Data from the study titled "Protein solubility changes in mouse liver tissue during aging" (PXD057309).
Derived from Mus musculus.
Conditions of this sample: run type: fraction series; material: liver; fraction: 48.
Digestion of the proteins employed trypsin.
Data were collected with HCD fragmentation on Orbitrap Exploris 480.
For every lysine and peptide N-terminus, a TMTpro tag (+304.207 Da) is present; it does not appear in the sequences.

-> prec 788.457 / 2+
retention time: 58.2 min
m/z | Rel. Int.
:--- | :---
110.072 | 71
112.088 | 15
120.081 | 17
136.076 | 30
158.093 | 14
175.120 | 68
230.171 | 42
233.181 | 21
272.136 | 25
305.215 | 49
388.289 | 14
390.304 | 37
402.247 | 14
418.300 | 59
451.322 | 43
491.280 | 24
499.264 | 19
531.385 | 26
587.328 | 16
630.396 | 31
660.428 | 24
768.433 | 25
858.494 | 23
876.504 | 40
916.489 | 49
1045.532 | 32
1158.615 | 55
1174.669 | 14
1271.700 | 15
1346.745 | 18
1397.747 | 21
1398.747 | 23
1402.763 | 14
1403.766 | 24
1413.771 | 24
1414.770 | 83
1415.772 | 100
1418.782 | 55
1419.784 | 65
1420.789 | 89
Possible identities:
1. LLEESIANLNR | 0.99
PTMs: only the fixed ones
Elemental formula: C62[13C]7H119N17[15N]2O22
Calculated monoisotopic mass: 1574.8953 Da
Source protein: Glucocorticoid receptor (Nr3c1, P06537)
Protein positions: 139-149
Organism: Mus musculus
Residues the ladder does not order: E4-S5, A7-N8, L9-N10
Peak annotations:
mz,ion
112.09,imm(R-NH3)
158.09,y1-NH3
175.12,y1
272.14,y2-NH3
305.22,intact tag
390.30,a1
402.25,y3
418.30,b1
499.26,y4-NH3
531.39,b2
587.33,y5
660.43,b3
858.49,b5-H2O
876.50,b5
916.49,y8
1045.53,y9
1158.62,y10
1174.67,b8